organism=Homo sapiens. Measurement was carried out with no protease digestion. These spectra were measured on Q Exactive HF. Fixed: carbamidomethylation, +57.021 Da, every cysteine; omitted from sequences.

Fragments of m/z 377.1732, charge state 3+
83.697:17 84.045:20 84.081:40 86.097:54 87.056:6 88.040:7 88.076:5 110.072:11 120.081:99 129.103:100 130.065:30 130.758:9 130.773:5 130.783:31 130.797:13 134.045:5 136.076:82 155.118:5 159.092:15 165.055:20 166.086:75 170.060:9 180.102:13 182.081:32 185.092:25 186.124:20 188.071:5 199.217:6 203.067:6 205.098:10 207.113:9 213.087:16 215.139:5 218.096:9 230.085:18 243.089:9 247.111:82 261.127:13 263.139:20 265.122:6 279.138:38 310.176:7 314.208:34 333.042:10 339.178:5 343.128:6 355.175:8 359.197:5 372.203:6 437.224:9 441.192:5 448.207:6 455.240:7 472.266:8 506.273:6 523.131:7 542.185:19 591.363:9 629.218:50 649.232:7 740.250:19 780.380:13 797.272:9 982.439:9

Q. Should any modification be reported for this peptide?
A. No, none to report.

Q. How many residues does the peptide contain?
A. Its length is 10 residues.

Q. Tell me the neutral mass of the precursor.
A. The m/z less the proton mass (1.00728), all multiplied by 3, is 1128.498 Da.

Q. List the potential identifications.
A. FSDAGPHVHY [firm]

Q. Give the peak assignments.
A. immonium F = 120.081, immonium Y = 136.076, y1+ = 182.081, y7+ = 780.380, immonium H = 110.072, a2+ = 207.113, y9+ = 982.439, y6++ = 355.175, immonium D = 88.040, y8++ = 448.207

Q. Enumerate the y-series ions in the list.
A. y1, y6, y7, y8 and y9.

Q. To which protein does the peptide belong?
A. Fibroblast growth factor 19 (FGF19, O95750), residues 27 to 36.